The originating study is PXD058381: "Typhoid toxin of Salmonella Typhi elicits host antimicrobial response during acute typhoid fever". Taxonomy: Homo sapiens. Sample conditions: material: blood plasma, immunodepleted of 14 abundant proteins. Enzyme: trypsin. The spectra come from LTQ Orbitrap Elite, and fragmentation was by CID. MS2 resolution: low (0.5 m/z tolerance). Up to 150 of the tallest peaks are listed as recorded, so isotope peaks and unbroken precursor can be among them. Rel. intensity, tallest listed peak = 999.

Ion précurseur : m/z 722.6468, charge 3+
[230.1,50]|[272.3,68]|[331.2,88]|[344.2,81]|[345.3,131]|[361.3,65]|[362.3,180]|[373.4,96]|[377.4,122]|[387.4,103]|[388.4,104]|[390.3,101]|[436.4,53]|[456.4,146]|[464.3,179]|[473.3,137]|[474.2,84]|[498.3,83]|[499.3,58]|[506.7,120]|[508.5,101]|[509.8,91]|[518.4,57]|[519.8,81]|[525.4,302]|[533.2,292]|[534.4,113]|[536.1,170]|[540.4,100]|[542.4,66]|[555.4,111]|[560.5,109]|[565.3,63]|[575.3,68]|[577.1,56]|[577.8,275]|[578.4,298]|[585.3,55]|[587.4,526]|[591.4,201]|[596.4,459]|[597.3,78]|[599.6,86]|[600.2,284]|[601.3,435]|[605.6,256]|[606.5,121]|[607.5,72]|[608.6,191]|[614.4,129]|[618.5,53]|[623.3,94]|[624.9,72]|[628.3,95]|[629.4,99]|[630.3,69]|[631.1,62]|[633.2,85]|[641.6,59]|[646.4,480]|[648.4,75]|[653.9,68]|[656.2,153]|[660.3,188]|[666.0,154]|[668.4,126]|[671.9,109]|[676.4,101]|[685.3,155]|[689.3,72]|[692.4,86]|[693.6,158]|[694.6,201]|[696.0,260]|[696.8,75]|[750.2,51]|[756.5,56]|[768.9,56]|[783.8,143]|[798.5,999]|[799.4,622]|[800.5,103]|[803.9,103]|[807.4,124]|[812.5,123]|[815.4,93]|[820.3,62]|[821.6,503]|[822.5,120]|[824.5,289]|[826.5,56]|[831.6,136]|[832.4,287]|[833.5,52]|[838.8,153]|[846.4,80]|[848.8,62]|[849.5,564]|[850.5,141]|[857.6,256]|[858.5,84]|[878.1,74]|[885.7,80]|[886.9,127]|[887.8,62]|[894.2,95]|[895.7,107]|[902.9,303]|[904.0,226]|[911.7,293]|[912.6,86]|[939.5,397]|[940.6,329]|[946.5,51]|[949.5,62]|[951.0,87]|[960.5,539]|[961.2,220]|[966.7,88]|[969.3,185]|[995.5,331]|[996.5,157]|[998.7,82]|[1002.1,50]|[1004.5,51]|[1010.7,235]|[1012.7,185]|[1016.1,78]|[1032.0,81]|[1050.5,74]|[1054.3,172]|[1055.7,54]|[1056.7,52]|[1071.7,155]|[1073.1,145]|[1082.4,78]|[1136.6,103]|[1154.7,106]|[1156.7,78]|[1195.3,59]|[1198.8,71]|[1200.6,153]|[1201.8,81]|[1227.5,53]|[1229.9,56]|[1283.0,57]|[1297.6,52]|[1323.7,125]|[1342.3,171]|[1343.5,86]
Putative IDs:
- TQFNN[+0.9840]NEYSQDLDAYNTK, 0.50
- TQFNNN[+0.9840]EYSQDLDAYNTK, 0.25
- TQFN[+0.9840]NNEYSQDLDAYNTK, 0.20
Protein match: Apolipoprotein B-100 (APOB, P04114)
Position in protein: 1985-2002
What each peak is, taking the likeliest candidate:
mz,ion
849.5,b7
821.6,b14^2
596.4,y5
939.5,y8
995.5,b8-NH3
902.9,b15^2
525.4,y4
824.5,y7
832.4,b7-NH3
577.8,y10^2
1010.7,b17^2
969.3,y16^2
362.3,y3
996.5,b8-NH3 13C
838.8,y14^2
850.5,b7 13C
473.3,b4-H2O
345.3,y3-NH3
614.4,b10^2
377.4,b3
534.4,y9^2
671.9,b11^2
895.7,y15^2
1154.7,y10
692.4,a6
597.3,y5 13C
1227.5,b10
833.5,b7-NH3 13C
230.1,b2